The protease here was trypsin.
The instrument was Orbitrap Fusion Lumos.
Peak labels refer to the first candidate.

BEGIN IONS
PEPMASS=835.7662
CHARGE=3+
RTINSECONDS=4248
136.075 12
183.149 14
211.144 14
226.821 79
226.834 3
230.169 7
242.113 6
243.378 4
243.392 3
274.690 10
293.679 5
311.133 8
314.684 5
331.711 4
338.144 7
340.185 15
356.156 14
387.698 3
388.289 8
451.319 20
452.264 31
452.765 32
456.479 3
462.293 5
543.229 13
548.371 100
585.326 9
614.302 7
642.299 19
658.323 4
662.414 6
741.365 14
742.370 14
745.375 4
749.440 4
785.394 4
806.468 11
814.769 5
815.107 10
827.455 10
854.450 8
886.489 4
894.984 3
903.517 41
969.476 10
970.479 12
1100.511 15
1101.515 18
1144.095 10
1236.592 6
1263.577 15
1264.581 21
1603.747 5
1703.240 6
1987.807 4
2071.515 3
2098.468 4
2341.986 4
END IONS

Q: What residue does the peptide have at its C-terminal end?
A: Residue: lysine (K).

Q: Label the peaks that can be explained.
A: y1 at 451.319, y2 at 548.371, y2^2 at 274.690, y3 at 662.414, y3^2 at 331.711, y4 at 749.440, y5 at 806.468, y6 at 903.517, y6^2 at 452.264, b5 at 543.229, b6 at 642.299, b7 at 741.365, b8 at 854.450, b9 at 969.476, b10 at 1100.511, b11 at 1263.577, y6-17 at 886.489, a6 at 614.302, PL-28 internal at 183.149, PL internal at 211.144, PGS internal at 242.113, PLE internal at 340.185, PGSN internal at 356.156, immonium Y at 136.075, y6^2 13C at 452.765, b9 13C at 970.479, b10 13C at 1101.515, b11 13C at 1264.581

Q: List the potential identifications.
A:
* GQYGHVVIDMYPLEPGSNPK[TMTpro] (99%)